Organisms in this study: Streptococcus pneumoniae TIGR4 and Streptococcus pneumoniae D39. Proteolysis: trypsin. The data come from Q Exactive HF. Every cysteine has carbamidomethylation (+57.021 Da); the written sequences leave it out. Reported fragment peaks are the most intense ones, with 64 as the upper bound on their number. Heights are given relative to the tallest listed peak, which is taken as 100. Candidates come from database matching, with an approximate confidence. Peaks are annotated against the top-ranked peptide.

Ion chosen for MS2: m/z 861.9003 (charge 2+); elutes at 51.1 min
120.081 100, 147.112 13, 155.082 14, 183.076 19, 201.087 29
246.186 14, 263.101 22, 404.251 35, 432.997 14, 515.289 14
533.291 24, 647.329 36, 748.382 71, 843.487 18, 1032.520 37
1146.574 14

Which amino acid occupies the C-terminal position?
The residue is lysine (K).

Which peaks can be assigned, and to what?
- 120.081: Imm-F
- 147.112: y1
- 183.076: b2-H2O
- 201.087: b2
- 246.186: y2
- 263.101: int FD
- 404.251: y4
- 515.289: y5-H2O
- 533.291: y5
- 647.329: y6
- 748.382: y7
- 1032.520: y10
- 1146.574: y11

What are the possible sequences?
1. EAFDNNGNITNEGTVK: secure